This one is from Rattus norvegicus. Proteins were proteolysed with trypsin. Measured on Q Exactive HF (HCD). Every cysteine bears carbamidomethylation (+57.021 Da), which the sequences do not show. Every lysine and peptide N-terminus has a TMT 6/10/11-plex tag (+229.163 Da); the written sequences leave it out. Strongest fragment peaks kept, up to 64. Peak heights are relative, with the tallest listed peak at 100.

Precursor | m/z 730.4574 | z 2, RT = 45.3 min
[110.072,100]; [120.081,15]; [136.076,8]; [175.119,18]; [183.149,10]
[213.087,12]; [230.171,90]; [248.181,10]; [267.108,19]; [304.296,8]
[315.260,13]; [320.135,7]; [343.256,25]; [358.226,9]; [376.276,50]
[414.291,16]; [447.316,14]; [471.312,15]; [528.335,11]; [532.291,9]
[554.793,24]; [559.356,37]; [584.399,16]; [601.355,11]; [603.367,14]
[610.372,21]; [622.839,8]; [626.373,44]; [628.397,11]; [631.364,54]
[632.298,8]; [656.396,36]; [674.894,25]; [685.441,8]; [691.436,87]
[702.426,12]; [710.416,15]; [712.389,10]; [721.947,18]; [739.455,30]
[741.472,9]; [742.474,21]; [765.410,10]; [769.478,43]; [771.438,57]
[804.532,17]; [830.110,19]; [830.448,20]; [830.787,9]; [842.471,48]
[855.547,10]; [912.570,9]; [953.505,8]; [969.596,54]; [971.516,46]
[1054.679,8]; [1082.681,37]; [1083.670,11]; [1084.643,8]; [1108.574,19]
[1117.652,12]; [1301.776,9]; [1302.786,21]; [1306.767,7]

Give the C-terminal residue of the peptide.
Residue: lysine (K).

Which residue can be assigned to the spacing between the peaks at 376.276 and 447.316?
The step is 71.040; alanine (A) has residue mass 71.037 and matches it.

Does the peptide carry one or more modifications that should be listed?
None to report.

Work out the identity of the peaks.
{"y1": 376.28, "y2": 447.32, "y4": 691.44, "y5": 804.53, "y8": 1117.65, "b1": 343.26, "b2": 414.29, "b3": 528.34, "b4": 656.40, "b5": 769.48, "b8": 1084.64, "a1": 315.26, "a4": 628.40, "p-NH3^2": 721.95, "immonium F": 120.08, "intact tag": 230.17}

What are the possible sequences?
LANQLPFAK [0.99]